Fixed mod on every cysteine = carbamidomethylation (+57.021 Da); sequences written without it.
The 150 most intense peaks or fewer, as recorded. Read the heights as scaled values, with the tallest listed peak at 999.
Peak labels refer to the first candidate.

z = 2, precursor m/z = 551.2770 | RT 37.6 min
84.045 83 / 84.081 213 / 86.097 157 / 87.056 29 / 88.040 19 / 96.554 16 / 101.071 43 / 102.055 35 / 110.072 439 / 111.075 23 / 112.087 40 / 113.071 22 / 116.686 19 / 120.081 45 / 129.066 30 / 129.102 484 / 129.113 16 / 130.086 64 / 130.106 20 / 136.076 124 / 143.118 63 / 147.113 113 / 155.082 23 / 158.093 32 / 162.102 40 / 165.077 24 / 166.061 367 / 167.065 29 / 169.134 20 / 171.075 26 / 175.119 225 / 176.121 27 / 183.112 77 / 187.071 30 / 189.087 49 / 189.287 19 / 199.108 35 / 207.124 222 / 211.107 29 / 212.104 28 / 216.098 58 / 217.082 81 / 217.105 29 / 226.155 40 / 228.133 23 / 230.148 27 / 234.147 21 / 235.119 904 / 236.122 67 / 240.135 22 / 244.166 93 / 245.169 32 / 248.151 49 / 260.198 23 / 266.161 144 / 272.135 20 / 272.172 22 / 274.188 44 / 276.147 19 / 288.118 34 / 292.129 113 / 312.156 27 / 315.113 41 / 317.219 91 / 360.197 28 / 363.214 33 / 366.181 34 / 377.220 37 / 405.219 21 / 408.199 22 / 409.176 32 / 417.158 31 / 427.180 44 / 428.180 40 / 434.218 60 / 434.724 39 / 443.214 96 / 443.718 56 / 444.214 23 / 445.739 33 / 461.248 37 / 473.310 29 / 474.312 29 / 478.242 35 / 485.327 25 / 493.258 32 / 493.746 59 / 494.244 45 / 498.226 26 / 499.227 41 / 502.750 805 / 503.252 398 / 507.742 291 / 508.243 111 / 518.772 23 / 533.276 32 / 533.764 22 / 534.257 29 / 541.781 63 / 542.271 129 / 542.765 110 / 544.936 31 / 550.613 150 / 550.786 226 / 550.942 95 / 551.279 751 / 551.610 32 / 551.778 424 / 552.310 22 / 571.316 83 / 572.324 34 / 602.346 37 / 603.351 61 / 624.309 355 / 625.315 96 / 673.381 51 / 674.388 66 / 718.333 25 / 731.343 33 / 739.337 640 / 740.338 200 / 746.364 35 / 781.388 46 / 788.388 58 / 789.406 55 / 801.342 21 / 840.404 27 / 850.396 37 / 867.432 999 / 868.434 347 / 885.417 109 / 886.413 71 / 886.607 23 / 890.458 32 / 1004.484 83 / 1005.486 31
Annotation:
84.081 → immonium K-NH3
87.056 → immonium N
88.040 → immonium D
110.072 → immonium H
111.075 → immonium H isotope
112.087 → immonium R-NH3
129.113 → immonium R
136.076 → immonium Y
158.093 → y1-NH3
175.119 → y1
176.121 → y1 isotope
207.124 → a2
235.119 → b2
236.122 → b2 isotope
266.161 → internal HK
272.135 → y2-NH3
360.197 → y3
363.214 → b3
434.218 → y7 2+
461.248 → y4
478.242 → b4
493.746 → y8-H2O 2+
494.244 → y8-H2O 2+ isotope
502.750 → y8 2+
503.252 → y8 2+ isotope
508.243 → internal KDYT
542.271 → parent-H2O 2+
542.765 → parent-NH3 2+
551.279 → parent 2+
551.778 → parent 2+ isotope
624.309 → y5
625.315 → y5 isotope
739.337 → y6
740.338 → y6 isotope
850.396 → y7-NH3
867.432 → y7
868.434 → y7 isotope
1004.484 → y8
1005.486 → y8 isotope
Top candidate: PHKDYTANR (confidence 99%)
Chemical formula: C47H72N16O15; Explained intensity: 60%; Cleavages seen: 7 of 8; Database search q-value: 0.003; Protein match: Mini-chromosome maintenance complex-binding protein (MCMBP, Q9BTE3); Protein positions: 434-442; Protein's organism: Homo sapiens; Measured neutral mass: 1100.539 Da; Order not fixed by the main ion series: A7-N8

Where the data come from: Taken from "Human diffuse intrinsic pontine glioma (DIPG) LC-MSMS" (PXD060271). Species: Homo sapiens. Conditions of this sample: material: cells; extract: anti-Flag immunoprecipitation. The proteins had been digested by trypsin. The fragmentation method was HCD, and the measurements were made on Q Exactive HF.